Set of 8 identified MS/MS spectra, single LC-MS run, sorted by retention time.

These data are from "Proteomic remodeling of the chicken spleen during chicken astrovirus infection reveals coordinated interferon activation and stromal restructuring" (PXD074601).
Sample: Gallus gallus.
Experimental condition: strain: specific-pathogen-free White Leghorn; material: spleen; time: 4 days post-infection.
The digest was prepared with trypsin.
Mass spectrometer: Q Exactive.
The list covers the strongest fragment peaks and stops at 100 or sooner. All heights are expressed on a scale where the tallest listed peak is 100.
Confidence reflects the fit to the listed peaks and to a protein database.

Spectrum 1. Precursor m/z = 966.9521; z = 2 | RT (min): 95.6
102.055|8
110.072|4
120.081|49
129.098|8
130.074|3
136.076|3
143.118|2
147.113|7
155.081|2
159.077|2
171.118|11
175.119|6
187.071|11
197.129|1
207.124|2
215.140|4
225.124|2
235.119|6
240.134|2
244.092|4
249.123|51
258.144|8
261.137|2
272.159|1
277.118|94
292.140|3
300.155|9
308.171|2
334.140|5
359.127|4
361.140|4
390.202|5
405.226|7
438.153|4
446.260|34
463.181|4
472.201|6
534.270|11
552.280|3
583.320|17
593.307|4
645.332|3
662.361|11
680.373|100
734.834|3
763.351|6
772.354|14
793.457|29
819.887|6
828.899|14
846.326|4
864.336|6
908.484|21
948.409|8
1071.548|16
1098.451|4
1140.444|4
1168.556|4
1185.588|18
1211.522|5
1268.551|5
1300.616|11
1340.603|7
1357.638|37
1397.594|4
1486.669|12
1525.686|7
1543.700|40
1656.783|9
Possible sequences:
1) FEIGEGDNYDLPHGLEK, 0.99
Fragment assignments: y(6) 680.373, b(2) 277.118, a(2) 249.123, Imm-F 120.081, y(14) 1543.700, y(12) 1357.638, y(4) 446.260, y(7) 793.457, y(8) 908.484, y(10) 1185.588, y(5) 583.320, y(9) 1071.548, y(14)++ 772.354, y(15)++ 828.899, y(13) 1486.669, internal-GE 187.071, y(6)-H2O 662.361, internal-PHGLE 534.270, y(11) 1300.616, internal-EIG 300.155, y(15) 1656.783, Imm-E 102.055, y(2)-H2O 258.144, y(1) 147.113, internal-LPHG 405.226, y(14)-H2O 1525.686, y(12)-NH3 1340.603, y(14)-H2O++ 763.351, internal-PH 235.119, y(15)-H2O++ 819.887, b(3) 390.202, internal-GEG 244.092, y(10)-NH3 1168.556, b(10) 1140.444, Imm-H 110.072, Imm-Y 136.076, internal-PHG 292.140, y(13)-H2O++ 734.834, internal-GE-CO 159.077, internal-HGL 308.171, internal-PH-CO 207.124

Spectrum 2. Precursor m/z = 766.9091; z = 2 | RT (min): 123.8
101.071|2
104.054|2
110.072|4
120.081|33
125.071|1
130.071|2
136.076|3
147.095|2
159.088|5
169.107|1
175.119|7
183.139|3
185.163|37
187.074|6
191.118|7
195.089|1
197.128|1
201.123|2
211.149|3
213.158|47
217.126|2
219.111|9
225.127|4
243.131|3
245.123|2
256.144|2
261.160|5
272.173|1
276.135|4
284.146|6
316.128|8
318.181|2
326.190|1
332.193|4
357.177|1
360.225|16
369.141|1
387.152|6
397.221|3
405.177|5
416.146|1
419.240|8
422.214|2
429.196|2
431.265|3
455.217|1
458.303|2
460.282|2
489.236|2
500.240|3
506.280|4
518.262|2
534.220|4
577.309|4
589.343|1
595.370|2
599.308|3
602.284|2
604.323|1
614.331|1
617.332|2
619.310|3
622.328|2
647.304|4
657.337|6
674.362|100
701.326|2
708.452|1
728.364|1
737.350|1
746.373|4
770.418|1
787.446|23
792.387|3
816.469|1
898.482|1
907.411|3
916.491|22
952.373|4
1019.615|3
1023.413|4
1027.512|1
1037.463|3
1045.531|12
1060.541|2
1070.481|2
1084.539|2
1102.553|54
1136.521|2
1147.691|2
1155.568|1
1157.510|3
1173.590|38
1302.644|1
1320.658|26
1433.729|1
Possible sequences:
1) VLFAGEEIPASPFR, 0.99
Fragment assignments: y(6) 674.362, y(10) 1102.553, b(2) 213.158, y(11) 1173.590, a(2) 185.163, Imm-F 120.081, y(12) 1320.658, y(7) 787.446, y(8) 916.491, b(3) 360.225, y(9) 1045.531, internal-FA 219.111, y(3) 419.240, y(1) 175.119, internal-FA-CO 191.118, y(6)-NH3 657.337, internal-AGEE 387.152, internal-LF 261.160, internal-FAGE 405.177, b(7) 746.373, internal-FAG 276.135, y(5) 577.309, b(4) 431.265, b(6) 617.332, y(10)-H2O 1084.539, internal-GEEI 429.196, y(8)-H2O 898.482, y(9)-H2O 1027.512, y(12)-H2O 1302.644, y(7)-NH3 770.418, b(7)-H2O 728.364

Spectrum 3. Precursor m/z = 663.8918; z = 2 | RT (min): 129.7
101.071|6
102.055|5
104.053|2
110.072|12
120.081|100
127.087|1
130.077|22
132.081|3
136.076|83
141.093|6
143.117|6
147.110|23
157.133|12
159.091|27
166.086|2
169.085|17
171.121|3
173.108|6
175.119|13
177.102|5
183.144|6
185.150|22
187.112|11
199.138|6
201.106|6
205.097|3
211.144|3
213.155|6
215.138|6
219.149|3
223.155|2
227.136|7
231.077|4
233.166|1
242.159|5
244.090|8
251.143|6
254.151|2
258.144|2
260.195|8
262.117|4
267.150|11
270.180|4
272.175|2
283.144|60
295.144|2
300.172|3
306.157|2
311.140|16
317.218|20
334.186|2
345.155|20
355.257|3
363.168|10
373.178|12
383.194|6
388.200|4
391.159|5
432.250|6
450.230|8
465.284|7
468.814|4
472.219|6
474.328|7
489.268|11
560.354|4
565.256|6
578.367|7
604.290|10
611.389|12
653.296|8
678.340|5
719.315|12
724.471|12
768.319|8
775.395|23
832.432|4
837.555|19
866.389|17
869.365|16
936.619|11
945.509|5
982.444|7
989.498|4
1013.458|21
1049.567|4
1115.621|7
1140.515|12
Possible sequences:
1) EGGFVLLHTLLK, 0.99
Fragment assignments: Imm-F 120.081, y(1) 147.110, y(7) 837.555, Imm-H 110.072, y(6) 724.471, y(5) 611.389, y(8) 936.619, a(4) 363.168, y(2) 260.195, b(3) 244.090, y(4) 474.328, b(5)-H2O 472.219, b(4) 391.159, a(1) 102.055, internal-GGF 262.117, y(8)++ 468.814, b(10)-H2O 1049.567
Looks chimeric with: AIAELGIYPAVDPLDSTSR [z=3] - y(1) 175.119, y(4) 450.230, y(5) 565.256, y(6) 678.340, y(7) 775.395

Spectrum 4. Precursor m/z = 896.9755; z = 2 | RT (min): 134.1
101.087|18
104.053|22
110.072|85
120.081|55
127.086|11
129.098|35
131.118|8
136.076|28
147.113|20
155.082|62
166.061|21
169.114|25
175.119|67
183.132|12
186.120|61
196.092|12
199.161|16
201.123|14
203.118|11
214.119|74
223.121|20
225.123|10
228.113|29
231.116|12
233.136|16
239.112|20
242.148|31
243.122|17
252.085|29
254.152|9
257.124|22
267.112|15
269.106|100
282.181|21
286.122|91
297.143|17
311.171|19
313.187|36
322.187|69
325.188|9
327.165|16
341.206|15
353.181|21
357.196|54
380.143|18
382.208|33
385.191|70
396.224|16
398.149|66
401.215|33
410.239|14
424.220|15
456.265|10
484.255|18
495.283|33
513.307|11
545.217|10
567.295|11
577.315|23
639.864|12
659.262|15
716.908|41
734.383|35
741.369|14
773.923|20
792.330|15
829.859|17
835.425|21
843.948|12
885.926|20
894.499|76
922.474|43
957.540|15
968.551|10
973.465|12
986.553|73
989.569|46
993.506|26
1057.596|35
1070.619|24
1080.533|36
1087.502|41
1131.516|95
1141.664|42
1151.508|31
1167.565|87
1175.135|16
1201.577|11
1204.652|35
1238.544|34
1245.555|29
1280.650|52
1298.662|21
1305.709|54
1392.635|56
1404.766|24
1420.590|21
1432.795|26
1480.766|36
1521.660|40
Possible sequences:
1) NVVSLLSSASTPSIDFR, 0.99
Fragment assignments: y(11) 1167.565, b(2) 214.119, y(2) 322.187, y(1) 175.119, Imm-F 120.081, y(12) 1280.650, b(3) 313.187, y(14) 1480.766, y(10) 1080.533, y(6) 734.383, b(4)-H2O 382.208, y(9) 993.506, y(7) 835.425, b(5) 513.307

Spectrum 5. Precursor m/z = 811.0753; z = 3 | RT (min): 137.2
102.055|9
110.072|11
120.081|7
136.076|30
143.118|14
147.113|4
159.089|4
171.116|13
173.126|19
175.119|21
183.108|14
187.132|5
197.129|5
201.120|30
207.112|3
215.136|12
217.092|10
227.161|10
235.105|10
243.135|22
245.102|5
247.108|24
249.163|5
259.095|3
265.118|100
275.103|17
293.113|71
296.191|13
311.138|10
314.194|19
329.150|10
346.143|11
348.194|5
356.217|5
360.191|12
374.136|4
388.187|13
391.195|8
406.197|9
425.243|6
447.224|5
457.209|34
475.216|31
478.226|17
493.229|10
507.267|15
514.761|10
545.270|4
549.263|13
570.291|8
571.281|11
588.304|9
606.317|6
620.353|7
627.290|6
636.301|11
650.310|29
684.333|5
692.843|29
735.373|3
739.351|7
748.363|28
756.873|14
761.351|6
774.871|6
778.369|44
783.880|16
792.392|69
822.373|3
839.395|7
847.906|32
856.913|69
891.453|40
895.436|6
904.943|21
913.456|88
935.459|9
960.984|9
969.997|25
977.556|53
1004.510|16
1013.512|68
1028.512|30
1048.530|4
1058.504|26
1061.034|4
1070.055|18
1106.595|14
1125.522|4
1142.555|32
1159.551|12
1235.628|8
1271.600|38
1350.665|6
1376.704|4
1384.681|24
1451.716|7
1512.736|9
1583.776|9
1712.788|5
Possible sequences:
1) EYISLLEAQLENHLQTASSER, 0.99
Fragment assignments: a(2) 265.118, y(16)++ 913.456, b(2) 293.113, y(15)++ 856.913, y(14)++ 792.392, y(18)++ 1013.512, y(7) 778.369, y(8) 891.453, y(11) 1271.600, y(10) 1142.555, y(15)-H2O++ 847.906, b(4)-H2O 475.216, Imm-Y 136.076, y(9) 1028.512, y(12)++ 692.843, y(6) 650.310, y(13)-NH3++ 748.363, y(17)++ 969.997, y(12) 1384.681, internal-LE 243.135, y(16)-NH3++ 904.943, y(1) 175.119, y(19)++ 1070.055, y(4) 478.226, b(2)-H2O 275.103, y(18)-H2O++ 1004.510, y(14)-NH3++ 783.880, y(13)++ 756.873, y(5) 549.263, b(3)-H2O 388.187, Imm-H 110.072, y(11)++ 636.301, b(4) 493.229, y(9)++ 514.761, y(14) 1583.776, b(5)-H2O 588.304, a(1) 102.055, y(13) 1512.736, b(3) 406.197, y(17)-H2O++ 960.984, y(3) 391.195, y(11)-H2O++ 627.290, b(5) 606.317, y(12)-NH3++ 684.333, internal-LLE 356.217, y(10)-NH3 1125.522

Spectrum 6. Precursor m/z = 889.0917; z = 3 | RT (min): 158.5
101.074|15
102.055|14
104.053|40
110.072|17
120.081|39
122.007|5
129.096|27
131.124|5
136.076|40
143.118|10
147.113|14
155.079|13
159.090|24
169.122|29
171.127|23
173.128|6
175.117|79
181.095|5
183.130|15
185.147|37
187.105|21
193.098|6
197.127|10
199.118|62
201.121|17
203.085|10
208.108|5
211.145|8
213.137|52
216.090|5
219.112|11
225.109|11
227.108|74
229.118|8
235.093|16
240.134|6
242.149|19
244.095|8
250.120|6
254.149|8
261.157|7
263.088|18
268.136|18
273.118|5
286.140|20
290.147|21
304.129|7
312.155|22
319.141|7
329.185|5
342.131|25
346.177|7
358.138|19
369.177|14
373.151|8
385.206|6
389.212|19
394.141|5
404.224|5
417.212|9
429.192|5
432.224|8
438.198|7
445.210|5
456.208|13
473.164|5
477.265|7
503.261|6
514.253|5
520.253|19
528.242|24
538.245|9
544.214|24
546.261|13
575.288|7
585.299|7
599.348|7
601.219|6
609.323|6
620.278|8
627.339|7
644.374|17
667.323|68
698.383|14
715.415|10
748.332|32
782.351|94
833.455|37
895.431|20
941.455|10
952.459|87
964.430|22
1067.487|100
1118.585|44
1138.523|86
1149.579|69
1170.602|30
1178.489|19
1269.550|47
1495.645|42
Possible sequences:
1) IVLGNFASGPVDPEMADGIDFMVDR, 0.99
Fragment assignments: y(9) 1067.487, y(6) 782.351, y(8) 952.459, y(10) 1138.523, y(1) 175.117, y(5) 667.323, y(11) 1269.550, y(13) 1495.645, Imm-M 104.053, Imm-F 120.081, y(13)++ 748.332, b(12) 1170.602, internal-DPE 342.131, internal-PVD 312.155, y(2) 290.147, y(7) 895.431, internal-DGI 286.140, y(4) 520.253, y(3) 389.212, b(6) 644.374, b(7)-NH3 698.383, internal-GPVD 369.177, Imm-E 102.055, internal-FA 219.112, b(7) 715.415, internal-PV 197.127, internal-MA 203.085, internal-ADG 244.095, internal-ID 229.118, internal-GPV 254.149, internal-LGNF 432.224, b(6)-NH3 627.339, internal-GNF 319.141, internal-DFM 394.141, y(2)-NH3 273.118

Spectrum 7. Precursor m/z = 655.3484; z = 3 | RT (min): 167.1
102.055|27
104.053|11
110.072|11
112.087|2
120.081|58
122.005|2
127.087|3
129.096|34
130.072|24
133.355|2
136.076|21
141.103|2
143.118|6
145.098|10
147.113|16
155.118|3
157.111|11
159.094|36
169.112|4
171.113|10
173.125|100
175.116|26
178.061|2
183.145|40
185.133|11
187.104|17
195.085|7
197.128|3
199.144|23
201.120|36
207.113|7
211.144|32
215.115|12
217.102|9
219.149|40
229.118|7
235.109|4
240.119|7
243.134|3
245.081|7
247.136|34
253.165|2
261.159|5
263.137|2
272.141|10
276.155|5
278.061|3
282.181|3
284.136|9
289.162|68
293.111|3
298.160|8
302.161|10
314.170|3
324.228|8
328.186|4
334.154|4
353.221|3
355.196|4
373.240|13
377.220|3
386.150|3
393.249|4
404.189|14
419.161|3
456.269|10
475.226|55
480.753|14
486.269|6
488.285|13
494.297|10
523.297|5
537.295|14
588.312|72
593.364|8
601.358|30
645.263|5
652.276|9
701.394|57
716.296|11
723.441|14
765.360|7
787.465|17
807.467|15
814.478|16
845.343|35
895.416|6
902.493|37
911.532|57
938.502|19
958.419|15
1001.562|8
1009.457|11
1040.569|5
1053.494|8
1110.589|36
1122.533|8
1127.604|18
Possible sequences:
1) VFIGSFWSEPLLIADNR, 0.99
Fragment assignments: y(5) 588.312, y(2) 289.162, Imm-F 120.081, y(8) 911.532, y(6) 701.394, y(4) 475.226, a(2) 219.149, Imm-W 159.094, y(10)-NH3 1110.589, Imm-E 102.055, y(1) 175.116, y(10) 1127.604, y(7) 814.478, y(3) 404.189, y(8)++ 456.269, internal-PLL 324.228, b(9) 1053.494, b(5)-H2O 486.269, y(9) 1040.569, Imm-R-NH3 112.087
Looks chimeric with: TVTAMDVVYALK [z=2] - y(1) 147.113, y(4) 494.297, y(5) 593.364, y(7) 807.467, y(8) 938.502

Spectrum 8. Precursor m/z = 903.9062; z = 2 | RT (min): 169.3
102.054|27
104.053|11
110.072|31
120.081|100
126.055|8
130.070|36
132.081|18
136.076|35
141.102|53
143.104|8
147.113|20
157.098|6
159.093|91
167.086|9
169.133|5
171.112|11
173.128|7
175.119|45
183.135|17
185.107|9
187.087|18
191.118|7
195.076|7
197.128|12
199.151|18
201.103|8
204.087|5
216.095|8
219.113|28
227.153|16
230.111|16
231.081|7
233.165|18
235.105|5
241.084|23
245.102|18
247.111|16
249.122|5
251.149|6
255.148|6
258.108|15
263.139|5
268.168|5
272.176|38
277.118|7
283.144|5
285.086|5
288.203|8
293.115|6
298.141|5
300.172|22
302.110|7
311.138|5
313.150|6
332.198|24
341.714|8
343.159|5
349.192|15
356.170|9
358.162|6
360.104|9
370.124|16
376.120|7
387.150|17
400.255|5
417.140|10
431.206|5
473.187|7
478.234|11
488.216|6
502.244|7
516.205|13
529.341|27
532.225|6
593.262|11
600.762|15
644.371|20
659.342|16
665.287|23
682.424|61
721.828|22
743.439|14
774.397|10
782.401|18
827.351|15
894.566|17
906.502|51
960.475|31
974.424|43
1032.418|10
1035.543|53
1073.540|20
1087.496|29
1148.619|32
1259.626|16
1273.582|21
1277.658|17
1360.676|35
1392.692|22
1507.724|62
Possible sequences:
1) QEEFWIFSFDEMAK, 0.99
Fragment assignments: Imm-F 120.081, Imm-W 159.093, y(8) 974.424, y(9) 1087.496, Imm-E 102.054, b(2)-NH3 241.084, y(10) 1273.582, y(1) 147.113, b(3) 387.150, a(2) 230.111, b(3)-NH3 370.124, b(2) 258.108, y(7) 827.351, y(3) 349.192, b(4)-H2O 516.205, y(5) 593.262, Imm-M 104.053, y(4) 478.234
Looks chimeric with: LWDDELEYVDQLLR [z=2] - y(1) 175.119, y(2) 288.203, b(2) 300.172, y(4) 529.341, y(5) 644.371, y(6) 743.439, y(7) 906.502, y(8) 1035.543, y(11) 1392.692, y(12) 1507.724